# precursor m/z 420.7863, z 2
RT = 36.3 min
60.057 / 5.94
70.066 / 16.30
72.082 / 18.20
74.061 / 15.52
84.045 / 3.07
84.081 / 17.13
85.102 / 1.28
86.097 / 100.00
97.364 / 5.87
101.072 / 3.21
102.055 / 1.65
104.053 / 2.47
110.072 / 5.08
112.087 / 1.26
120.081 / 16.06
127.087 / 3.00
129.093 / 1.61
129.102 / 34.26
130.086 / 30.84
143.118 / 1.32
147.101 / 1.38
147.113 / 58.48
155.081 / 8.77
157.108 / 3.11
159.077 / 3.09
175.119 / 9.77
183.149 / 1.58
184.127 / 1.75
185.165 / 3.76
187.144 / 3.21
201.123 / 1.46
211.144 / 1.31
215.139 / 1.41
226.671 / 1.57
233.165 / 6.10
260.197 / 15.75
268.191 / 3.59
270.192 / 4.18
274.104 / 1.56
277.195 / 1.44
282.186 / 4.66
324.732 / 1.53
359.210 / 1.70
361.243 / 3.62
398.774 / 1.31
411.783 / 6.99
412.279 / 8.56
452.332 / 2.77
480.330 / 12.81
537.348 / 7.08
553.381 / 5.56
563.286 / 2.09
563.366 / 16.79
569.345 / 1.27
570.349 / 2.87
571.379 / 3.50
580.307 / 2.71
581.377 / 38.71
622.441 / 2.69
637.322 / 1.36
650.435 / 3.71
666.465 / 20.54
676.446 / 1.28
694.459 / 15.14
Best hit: RLPLTIK (confidence 98%)
PTMs: none
Chemical formula: C39H73N11O9
Mass error: -1.5 ppm
Share of listed intensity explained: 74%
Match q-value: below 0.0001
Protein match: 3-phosphoshikimate 1-carboxyvinyltransferase (aroA, A1B474)
Organism: Paracoccus denitrificans
Residues whose order the peaks leave open: R1-L2, P3-L4
Matched peaks: 86.097 [imm(L/I)], 147.113 [y1], 581.377 [b5], 129.102 [y1-H2O], 130.086 [y1-NH3], 666.465 [a6], 84.081 [imm(K-NH3)], 563.366 [b5-H2O], 70.066 [imm(P)], 260.197 [y2], 74.061 [imm(T)], 694.459 [b6], 480.330 [b4], 411.783 [p-H2O(2+)], 553.381 [a5], 282.186 [b5-H2O(2+)], 270.192 [b2], 361.243 [y3], 571.379 [y5], 187.144 [internal-LT-CO], 452.332 [a4], 183.149 [internal-LP-CO], 215.139 [internal-LT], 211.144 [internal-LP], 676.446 [b6-H2O], 112.087 [imm(R-NH3)]

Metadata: Sample source (organism): Paracoccus denitrificans SD1. The digesting enzyme was trypsin. Run on Orbitrap Exploris 480, fragmented with HCD.